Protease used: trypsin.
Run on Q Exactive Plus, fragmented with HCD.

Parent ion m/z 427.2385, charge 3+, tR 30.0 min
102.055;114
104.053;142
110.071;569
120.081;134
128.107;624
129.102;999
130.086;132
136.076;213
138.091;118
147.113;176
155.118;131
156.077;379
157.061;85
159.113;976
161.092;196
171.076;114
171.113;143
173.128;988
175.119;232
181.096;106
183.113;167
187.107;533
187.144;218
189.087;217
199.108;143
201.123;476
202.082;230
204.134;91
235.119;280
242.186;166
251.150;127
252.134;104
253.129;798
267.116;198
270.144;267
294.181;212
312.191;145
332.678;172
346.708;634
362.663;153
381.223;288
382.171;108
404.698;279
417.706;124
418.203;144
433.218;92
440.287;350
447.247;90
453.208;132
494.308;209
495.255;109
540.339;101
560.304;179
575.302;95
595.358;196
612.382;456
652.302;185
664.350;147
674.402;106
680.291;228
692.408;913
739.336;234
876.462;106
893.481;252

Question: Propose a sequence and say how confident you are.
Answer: VTSVSNPTIKPH (confident, 99%)

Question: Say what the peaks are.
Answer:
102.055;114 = ?
104.053;142 = ?
110.071;569 = H immonium
120.081;134 = ?
128.107;624 = ?
129.102;999 = ?
130.086;132 = ?
136.076;213 = ?
138.091;118 = ?
147.113;176 = ?
155.118;131 = ?
156.077;379 = y1
157.061;85 = ?
159.113;976 = ?
161.092;196 = ?
171.076;114 = ?
171.113;143 = ?
173.128;988 = a2
175.119;232 = ?
181.096;106 = ?
183.113;167 = b2-H2O
187.107;533 = ?
187.144;218 = ?
189.087;217 = ?
199.108;143 = ?
201.123;476 = b2
202.082;230 = ?
204.134;91 = ?
235.119;280 = y2-H2O
242.186;166 = ?
251.150;127 = ?
252.134;104 = ?
253.129;798 = y2
267.116;198 = ?
270.144;267 = b3-H2O
294.181;212 = int(PTI-H2O)
312.191;145 = int(PTI)
332.678;172 = ?
346.708;634 = y6(2+)
362.663;153 = ?
381.223;288 = y3
382.171;108 = ?
404.698;279 = ?
417.706;124 = ?
418.203;144 = ?
433.218;92 = ?
440.287;350 = int(PTIK)
447.247;90 = y8(2+)
453.208;132 = ?
494.308;209 = y4
495.255;109 = ?
540.339;101 = ?
560.304;179 = ?
575.302;95 = ?
595.358;196 = y5
612.382;456 = ?
652.302;185 = ?
664.350;147 = ?
674.402;106 = y6-H2O
680.291;228 = ?
692.408;913 = y6
739.336;234 = ?
876.462;106 = y8-NH3
893.481;252 = y8

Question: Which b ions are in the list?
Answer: b2.